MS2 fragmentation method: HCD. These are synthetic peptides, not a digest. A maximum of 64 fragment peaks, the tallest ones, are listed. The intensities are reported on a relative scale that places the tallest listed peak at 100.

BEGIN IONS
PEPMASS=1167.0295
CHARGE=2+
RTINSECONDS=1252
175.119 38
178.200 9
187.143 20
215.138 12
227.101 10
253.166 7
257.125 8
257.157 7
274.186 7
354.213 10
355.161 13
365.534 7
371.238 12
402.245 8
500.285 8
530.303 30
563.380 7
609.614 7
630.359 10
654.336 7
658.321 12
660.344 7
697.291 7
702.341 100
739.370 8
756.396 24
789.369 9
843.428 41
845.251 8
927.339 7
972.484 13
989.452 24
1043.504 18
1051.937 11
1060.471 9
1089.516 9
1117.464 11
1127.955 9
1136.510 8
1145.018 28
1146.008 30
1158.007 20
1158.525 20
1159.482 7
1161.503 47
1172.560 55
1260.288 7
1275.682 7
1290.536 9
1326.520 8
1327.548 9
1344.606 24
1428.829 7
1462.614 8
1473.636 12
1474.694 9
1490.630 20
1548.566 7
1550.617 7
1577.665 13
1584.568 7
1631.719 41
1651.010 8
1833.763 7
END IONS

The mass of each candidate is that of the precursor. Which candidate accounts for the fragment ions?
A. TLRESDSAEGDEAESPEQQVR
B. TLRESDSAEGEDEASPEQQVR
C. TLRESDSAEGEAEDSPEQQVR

A, TLRESDSAEGDEAESPEQQVR. The counts of b and y ions that match are 23 for A, 21 for B and 19 for C.

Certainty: 0.99
Explained peaks: y1 175.12, a2 187.14, b2 215.14, PE internal 227.10, QQ internal 257.13, y2-17 257.16, y2 274.19, b3-17 354.21, PEQ internal 355.16, b3 371.24, y3 402.25, b4 500.29, y4 530.30, b6 702.34, y6-17 739.37, y6 756.40, b7 789.37, y7 843.43, y8 972.48, b9 989.45, y9 1043.50, precursor-18^2 1158.01, precursor-17^2 1158.53, b11 1161.50, y10 1172.56, b12 1290.54, y12 1344.61, y13 1473.64, b14 1490.63, b15 1577.67, y15 1631.72, y17 1833.76